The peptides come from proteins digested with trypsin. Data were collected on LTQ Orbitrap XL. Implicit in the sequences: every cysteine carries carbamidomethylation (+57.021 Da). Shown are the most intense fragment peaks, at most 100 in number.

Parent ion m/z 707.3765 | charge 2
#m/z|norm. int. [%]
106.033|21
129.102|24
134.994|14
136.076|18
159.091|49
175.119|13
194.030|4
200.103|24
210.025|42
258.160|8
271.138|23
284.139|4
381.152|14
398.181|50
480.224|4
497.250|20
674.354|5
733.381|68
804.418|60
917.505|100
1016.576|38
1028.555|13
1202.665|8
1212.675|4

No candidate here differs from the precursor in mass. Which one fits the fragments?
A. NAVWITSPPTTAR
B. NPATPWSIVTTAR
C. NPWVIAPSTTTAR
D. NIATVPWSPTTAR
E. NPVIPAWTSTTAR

C, which is NPWVIAPSTTTAR. The counts of b and y ions that match are 1 for A, 2 for B, 8 for C, 1 for D and 2 for E.

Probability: 0.99
Fragment annotation: 917.505 [y9] | 733.381 [y7] | 804.418 [y8] | 398.181 [b3] | 159.091 [imm. W] | 1016.576 [y10] | 497.250 [b4] | 381.152 [b3-NH3] | 175.119 [y1] | 1202.665 [y11] | 480.224 [b4-NH3] | 284.139 [internal PW]